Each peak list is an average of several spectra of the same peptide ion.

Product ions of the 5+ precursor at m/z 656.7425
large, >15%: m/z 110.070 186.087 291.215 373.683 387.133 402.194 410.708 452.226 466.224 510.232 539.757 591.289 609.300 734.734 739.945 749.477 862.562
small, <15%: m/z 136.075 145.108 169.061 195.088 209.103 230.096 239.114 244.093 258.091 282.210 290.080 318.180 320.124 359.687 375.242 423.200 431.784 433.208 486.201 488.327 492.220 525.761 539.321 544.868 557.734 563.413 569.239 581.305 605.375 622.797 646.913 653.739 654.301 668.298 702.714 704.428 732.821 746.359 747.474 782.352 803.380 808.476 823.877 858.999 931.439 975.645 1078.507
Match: [iTRAQ4plex]-YDSVHGQFPC[Carbamidomethyl]EVTHADGFLLIGEK[iTRAQ4plex]K[iTRAQ4plex]
Match probability: 99%
Other candidates: -
Modified residues: an iTRAQ 4-plex tag on the N-terminus, carbamidomethylation on C10, an iTRAQ 4-plex tag on K24 and an iTRAQ 4-plex tag on K25; Monoisotopic mass: 3278.6760 Da; Bond coverage: 20 of 24
Interpreted peaks:
291.22 y1
563.41 y2
282.21 y2²⁺
749.48 y4
375.24 y4²⁺
862.56 y5
431.78 y5²⁺
975.65 y6
488.33 y6²⁺
544.87 y7²⁺
646.91 y9²⁺
704.43 y10²⁺
739.95 y11²⁺
808.48 y12²⁺
539.32 y12³⁺
859.00 y13²⁺
734.73 y17³⁺
423.20 b2
510.23 b3
609.30 b4
746.36 b5
373.68 b5²⁺
803.38 b6
402.19 b6²⁺
931.44 b7
466.22 b7²⁺
1078.51 b8
539.76 b8²⁺
668.30 b10²⁺
732.82 b11²⁺
782.35 b12²⁺
492.22 b3-H2O
591.29 b4-H2O
823.88 b13-H2O²⁺
581.31 a4
186.09 internal-GQ
195.09 internal-HG
209.10 internal-HA
230.10 internal-PC[Carbamidomethyl]-CO
239.11 internal-TH
244.09 internal-ADG
258.09 internal-PC[Carbamidomethyl]
290.08 internal-C[Carbamidomethyl]E
318.18 internal-GFL
320.12 internal-DGF
387.13 internal-PC[Carbamidomethyl]E
433.21 internal-DGFL
486.20 internal-PC[Carbamidomethyl]EV
110.07 imm H
136.08 imm Y
145.11 intact tag

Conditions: The sample analysed here came from Plasmodium falciparum. The method of fragmentation was HCD.